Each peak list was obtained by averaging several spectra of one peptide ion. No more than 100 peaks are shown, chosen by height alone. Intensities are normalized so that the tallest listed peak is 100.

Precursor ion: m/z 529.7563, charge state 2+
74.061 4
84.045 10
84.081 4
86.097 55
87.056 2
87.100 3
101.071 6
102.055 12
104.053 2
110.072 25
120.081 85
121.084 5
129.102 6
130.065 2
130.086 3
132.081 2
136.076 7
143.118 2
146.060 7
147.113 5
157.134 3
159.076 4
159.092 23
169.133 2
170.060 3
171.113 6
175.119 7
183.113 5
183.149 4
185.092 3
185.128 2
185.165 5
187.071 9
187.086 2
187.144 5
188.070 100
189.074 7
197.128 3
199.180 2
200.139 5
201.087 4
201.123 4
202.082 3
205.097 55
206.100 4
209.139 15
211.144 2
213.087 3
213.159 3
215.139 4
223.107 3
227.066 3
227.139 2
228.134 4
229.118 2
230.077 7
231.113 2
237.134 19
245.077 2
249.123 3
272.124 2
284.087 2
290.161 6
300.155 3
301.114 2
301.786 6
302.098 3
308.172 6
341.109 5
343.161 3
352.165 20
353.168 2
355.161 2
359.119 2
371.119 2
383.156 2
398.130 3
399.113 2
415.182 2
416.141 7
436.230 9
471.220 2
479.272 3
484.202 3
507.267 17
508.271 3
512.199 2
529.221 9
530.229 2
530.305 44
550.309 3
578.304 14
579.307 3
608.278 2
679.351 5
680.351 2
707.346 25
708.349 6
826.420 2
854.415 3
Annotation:
y1 +W 205.097
y2 +F 352.165
b2 +HV 237.134
b3 +A 308.172
b4 +Q 436.230
b5 +A 507.267
b6 +A 578.304
b7 +E 707.346
b8 +F 854.415
y1-H2O 187.086
b3-H2O 290.161
a2 209.139
a5 479.272
a6 550.309
a7 679.351
a8 826.420
internal VA-CO 143.118
internal VA 171.113
internal AE 201.087
internal AAE 272.124
imm. E-H2O 84.045
imm. Q 101.071
imm. E 102.055
imm. H 110.072
imm. F 120.081
imm. W 159.092
imm. F M+1 121.084
y1 M+1 206.100
y2 M+1 353.168
b5 M+1 508.271
b6 M+1 579.307
a7 M+1 680.351
b7 M+1 708.349
Peptide candidates:
1. HVAQAAEFW (99%)
Chemical formula: C50H67N13O13; Matched intensity: 49%; Cleavages seen: 7 of 8; Organism: Escherichia coli; Residues whose order the peaks leave open: H1-V2

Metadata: This sample is of Escherichia coli origin. Fragmentation type: HCD.